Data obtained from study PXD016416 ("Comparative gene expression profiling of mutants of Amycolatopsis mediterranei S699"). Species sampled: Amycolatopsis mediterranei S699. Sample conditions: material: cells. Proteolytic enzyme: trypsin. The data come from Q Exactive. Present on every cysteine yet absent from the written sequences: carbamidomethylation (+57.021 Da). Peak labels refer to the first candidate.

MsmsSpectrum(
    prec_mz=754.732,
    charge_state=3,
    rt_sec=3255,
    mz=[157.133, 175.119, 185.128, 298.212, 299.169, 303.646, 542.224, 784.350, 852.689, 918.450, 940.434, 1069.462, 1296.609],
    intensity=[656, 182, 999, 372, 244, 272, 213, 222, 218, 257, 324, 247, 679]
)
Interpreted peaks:
m/z 157.133: a2
m/z 175.119: y1
m/z 185.128: b2
m/z 298.212: b3
m/z 299.169: int. LAN
m/z 542.224: y4
m/z 784.350: y6
m/z 940.434: y8
m/z 1296.609: y12
Best match: ALLANLEQIGAVEGVLEHDDR (90%)
PTMs: none; Theoretical neutral mass: 2261.1652 Da; Backbone bonds with an ion: 7 of 20; Organism: Amycolatopsis mediterranei; Observed mass: 2261.174 Da; Residues the ladder does not order: A1-L2, A4-I9, G10-E13, G14-V15, L16-E17, H18-D20